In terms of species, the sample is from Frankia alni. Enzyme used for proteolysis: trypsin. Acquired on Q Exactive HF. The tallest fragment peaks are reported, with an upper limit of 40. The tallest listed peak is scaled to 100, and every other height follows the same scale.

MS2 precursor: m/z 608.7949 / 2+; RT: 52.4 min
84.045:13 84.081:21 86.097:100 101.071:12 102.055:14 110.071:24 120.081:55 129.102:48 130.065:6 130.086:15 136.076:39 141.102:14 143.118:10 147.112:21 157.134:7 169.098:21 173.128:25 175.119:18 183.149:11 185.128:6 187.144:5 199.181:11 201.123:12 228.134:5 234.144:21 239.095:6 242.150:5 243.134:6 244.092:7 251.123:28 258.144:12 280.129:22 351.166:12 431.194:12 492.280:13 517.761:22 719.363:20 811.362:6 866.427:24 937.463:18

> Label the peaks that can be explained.
147.11: y_1 +K, 234.14: y_2 +S, 719.36: y_6, 866.43: y_7 +F, 937.46: y_8 +A, 517.76: y_9(2+) +P, 280.13: b_3 +(-17.03)-QAP, 351.17: b_4 +A, 129.10: y_1-18, 130.09: y_1-17, 84.05: a_1, 141.10: int(AP-28), 169.10: int(AP), 242.15: int(QL), 243.13: int(LE), 244.09: int(DQ), 431.19: int(PAFD), 84.08: K-17 immonium, 86.10: L/I immonium, 101.07: Q immonium, 102.06: E immonium, 120.08: F immonium

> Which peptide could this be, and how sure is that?
(-17.03)-QAPAFDQLESK 99%

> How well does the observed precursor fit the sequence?
Against the calculated m/z of 608.7959, the error is -1.6 ppm.

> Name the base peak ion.
That's L/I immonium at m/z 86.097, in other words the immonium ion of leucine or isoleucine.

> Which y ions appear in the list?
y1, y2, y6, y7, y8 and y9.